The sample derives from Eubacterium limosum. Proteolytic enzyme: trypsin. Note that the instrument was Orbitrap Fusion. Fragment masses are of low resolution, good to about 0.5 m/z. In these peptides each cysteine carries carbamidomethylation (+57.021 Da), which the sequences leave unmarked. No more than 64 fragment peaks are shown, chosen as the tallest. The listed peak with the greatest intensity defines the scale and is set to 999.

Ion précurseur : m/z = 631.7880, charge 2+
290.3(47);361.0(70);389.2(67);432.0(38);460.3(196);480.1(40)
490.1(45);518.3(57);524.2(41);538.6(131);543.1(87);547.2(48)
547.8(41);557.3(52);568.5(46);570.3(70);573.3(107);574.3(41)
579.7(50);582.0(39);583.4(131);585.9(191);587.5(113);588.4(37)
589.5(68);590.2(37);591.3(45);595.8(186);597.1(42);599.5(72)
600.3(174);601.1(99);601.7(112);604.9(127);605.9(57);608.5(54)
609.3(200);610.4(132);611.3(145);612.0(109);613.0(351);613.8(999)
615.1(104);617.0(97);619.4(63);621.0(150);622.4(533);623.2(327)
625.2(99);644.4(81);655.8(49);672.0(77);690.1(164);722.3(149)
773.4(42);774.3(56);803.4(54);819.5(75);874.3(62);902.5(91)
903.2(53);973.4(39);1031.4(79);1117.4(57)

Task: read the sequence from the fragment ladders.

At charge 2+, a precursor m/z of 631.7880 gives a neutral mass of 1261.561 Da.

y series from the C-terminal end, starting value H2O + H+ (19.018):
y2 290.3: +271.3 = tentatively D + R, order unknown
y3 389.2: +98.9 = V
y4 460.3: +71.1 = A
y5 573.3: +113.0 = L/I
y6 644.4: +71.1 = A
y7 773.4: +129.0 = E
y8 902.5: +129.1 = E
y9 1031.4: +128.9 = E
What remains between the final y ion and the whole peptide (MH+)? 231.2 = tentatively A + C(+57.02), order unknown

b fragments, read from the N-terminus, starting with one proton (1.007):
b 361.0: +360.0 = a gap of unknown composition
b 490.1: +129.1 = E
b 619.4: +129.3 = E
b 690.1: +70.7 = A
b 803.4: +113.3 = L/I
b 874.3: +70.9 = A
b 973.4: +99.1 = V
Subtract the last b ion from the whole peptide (MH+, less water): 271.2 = tentatively D + R, order unknown

These steps get as far as [231.2 Da]EEEALAV[271.3 Da], leaving the gaps open. Read L as L or I.

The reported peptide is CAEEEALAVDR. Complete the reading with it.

C(+57.02)A weighs 231.068, for the gap of 231.2.
DR weighs 271.128, for the gap of 271.3.
Whole peptide: calculated 1261.561 Da, measured 1261.561.

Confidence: almost certain, 99%
Ions assigned: 290.3 [y2] | 389.2 [y3] | 460.3 [y4] | 573.3 [y5] | 644.4 [y6] | 773.4 [y7] | 902.5 [y8] | 1031.4 [y9] | 361.0 [b3] | 490.1 [b4] | 619.4 [b5] | 690.1 [b6] | 803.4 [b7] | 874.3 [b8] | 973.4 [b9] | 622.4 [precursor-H2O^2+] | 574.3 [y5 isotope]